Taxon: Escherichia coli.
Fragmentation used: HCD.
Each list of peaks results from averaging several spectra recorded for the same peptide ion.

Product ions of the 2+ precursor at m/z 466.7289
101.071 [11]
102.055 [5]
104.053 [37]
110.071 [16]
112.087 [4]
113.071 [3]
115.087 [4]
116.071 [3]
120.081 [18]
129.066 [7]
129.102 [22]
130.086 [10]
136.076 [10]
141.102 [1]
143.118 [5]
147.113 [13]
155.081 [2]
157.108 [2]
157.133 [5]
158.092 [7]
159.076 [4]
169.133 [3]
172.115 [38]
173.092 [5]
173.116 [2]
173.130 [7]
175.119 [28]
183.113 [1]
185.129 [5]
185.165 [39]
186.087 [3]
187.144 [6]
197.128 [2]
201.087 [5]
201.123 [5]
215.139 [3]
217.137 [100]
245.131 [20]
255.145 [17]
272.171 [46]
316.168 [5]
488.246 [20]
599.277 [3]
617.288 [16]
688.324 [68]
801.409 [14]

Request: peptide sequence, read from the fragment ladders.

From precursor m/z 466.7289 and charge 2+, the neutral mass comes to 931.443 Da.

y ions in order from the C-terminus, measured from water plus a proton (19.018):
y1 175.119: +156.101 = R
y2 272.171: +97.052 = P
y4 488.246: +216.075 = maybe C + L/I, or D + T, or E + S; order not shown
y5 617.288: +129.042 = E
y6 688.324: +71.036 = A
y7 801.409: +113.085 = L/I
Step from the last y ion to MH+: 131.04 = M

Take a proton (1.007) as the start and read the b series from the N-terminus:
b2 245.131: +244.124 = maybe F + P, or L/I + M; order not shown
b3 316.168: +71.037 = A

Partial sequence: MLAE[216.075 Da]PR. L stands for leucine or isoleucine, which have the same mass.

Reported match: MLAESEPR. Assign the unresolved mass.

SE accounts for the 216.075 gap (calc. 216.075).
Calculated mass 931.443 Da; observed 931.443 Da.

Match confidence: very strong
Peak labels: 175.12 y1; 272.17 y2; 488.25 y4; 617.29 y5; 688.32 y6; 801.41 y7; 245.13 b2; 316.17 b3; 157.11 y1-H2O; 158.09 y1-NH3; 255.15 y2-NH3; 599.28 y5-H2O; 217.14 a2; 157.13 int(LA-CO); 173.09 int(AE-CO); 185.13 int(LA); 201.09 int(AE); 102.06 imm E; 104.05 imm M; 112.09 imm R-NH3